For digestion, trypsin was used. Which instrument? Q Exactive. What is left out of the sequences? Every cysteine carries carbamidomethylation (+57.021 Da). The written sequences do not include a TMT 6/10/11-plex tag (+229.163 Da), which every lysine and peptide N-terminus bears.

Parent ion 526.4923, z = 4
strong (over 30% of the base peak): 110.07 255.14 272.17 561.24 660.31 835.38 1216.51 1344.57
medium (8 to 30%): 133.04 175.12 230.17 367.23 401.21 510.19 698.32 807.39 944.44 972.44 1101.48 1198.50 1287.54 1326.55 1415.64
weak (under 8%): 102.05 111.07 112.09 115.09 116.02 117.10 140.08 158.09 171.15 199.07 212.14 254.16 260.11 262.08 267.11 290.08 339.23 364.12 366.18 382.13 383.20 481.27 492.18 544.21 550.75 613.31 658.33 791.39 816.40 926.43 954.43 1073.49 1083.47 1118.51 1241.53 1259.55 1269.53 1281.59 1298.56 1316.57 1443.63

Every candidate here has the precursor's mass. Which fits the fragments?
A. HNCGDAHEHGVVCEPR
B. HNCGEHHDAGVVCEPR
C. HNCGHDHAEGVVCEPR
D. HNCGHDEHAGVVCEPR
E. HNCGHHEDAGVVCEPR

Choose E, HNCGHHEDAGVVCEPR. The number of matched b and y ions is 12 for A, 14 for B, 13 for C, 14 for D and 16 for E.

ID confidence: very strong
Explained peaks:
y1	175.12
y2	272.17
y3	401.21
y4	561.24
y5	660.31
y7	816.40
b1	367.23
b2	481.27
b4	698.32
b5	835.38
b6	972.44
b7	1101.48
b8	1216.51
b9	1287.54
b10	1344.57
b11	1443.63
y1-NH3	158.09
y2-H2O	254.16
y2-NH3	255.14
y3-H2O	383.20
y4-NH3	544.21
b6-H2O	954.43
b7-H2O	1083.47
b8-H2O	1198.50
b9-H2O	1269.53
b10-H2O	1326.55
a1	339.23
a3	613.31
a5	807.39
a6	944.44
a7	1073.49
a9	1259.55
a10	1316.57
a11	1415.64
VC internal	260.11
CE-CO internal	262.08
HE internal	267.11
CE internal	290.08
HED-H2O internal	364.12
HED internal	382.13
imm(E)	102.05
imm(H)	110.07
imm(R-NH3)	112.09
imm(C(cam))	133.04
intact tag	230.17
imm(H) isotope	111.07